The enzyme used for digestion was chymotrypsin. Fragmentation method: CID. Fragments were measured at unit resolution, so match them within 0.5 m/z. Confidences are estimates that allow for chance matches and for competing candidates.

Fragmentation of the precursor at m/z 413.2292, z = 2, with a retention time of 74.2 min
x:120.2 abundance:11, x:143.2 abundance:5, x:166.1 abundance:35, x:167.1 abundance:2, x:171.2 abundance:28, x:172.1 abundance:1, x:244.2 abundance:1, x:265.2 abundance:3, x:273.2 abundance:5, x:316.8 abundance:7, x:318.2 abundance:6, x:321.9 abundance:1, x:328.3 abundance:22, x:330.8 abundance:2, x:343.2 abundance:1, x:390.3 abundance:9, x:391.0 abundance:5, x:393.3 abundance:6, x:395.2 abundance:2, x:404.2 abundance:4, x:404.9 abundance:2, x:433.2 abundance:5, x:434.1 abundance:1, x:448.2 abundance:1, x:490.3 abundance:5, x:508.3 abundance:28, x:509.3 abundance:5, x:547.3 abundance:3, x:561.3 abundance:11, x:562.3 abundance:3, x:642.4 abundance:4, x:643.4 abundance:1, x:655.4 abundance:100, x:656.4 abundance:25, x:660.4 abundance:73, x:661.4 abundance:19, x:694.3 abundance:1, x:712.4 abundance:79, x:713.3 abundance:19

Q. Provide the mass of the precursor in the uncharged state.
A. 824.444 Da, obtained as 2 × (m/z − 1.00728).

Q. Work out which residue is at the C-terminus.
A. F, phenylalanine.

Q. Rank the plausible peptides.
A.
1. LGFDKVF (0.99)

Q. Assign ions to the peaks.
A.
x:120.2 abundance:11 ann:imm(F), x:143.2 abundance:5 ann:a2, x:166.1 abundance:35 ann:y1, x:167.1 abundance:2 ann:?, x:171.2 abundance:28 ann:b2, x:172.1 abundance:1 ann:?, x:244.2 abundance:1 ann:?, x:265.2 abundance:3 ann:y2, x:273.2 abundance:5 ann:?, x:316.8 abundance:7 ann:?, x:318.2 abundance:6 ann:b3, x:321.9 abundance:1 ann:?, x:328.3 abundance:22 ann:y5 2+, x:330.8 abundance:2 ann:?, x:343.2 abundance:1 ann:?, x:390.3 abundance:9 ann:?, x:391.0 abundance:5 ann:?, x:393.3 abundance:6 ann:y3, x:395.2 abundance:2 ann:?, x:404.2 abundance:4 ann:precursor-H2O 2+, x:404.9 abundance:2 ann:?, x:433.2 abundance:5 ann:b4, x:434.1 abundance:1 ann:b4 isotope, x:448.2 abundance:1 ann:?, x:490.3 abundance:5 ann:y4-H2O, x:508.3 abundance:28 ann:y4, x:509.3 abundance:5 ann:y4 isotope, x:547.3 abundance:3 ann:?, x:561.3 abundance:11 ann:b5, x:562.3 abundance:3 ann:b5 isotope, x:642.4 abundance:4 ann:b6-H2O, x:643.4 abundance:1 ann:?, x:655.4 abundance:100 ann:y5, x:656.4 abundance:25 ann:y5 isotope, x:660.4 abundance:73 ann:b6, x:661.4 abundance:19 ann:b6 isotope, x:694.3 abundance:1 ann:y6-H2O, x:712.4 abundance:79 ann:y6, x:713.3 abundance:19 ann:y6 isotope

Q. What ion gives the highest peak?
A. That peak, m/z 655.4, is y5: the last 5 residues (FDKVF), charge 1+.

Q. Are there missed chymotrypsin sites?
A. 2 missed: after L1 and F3.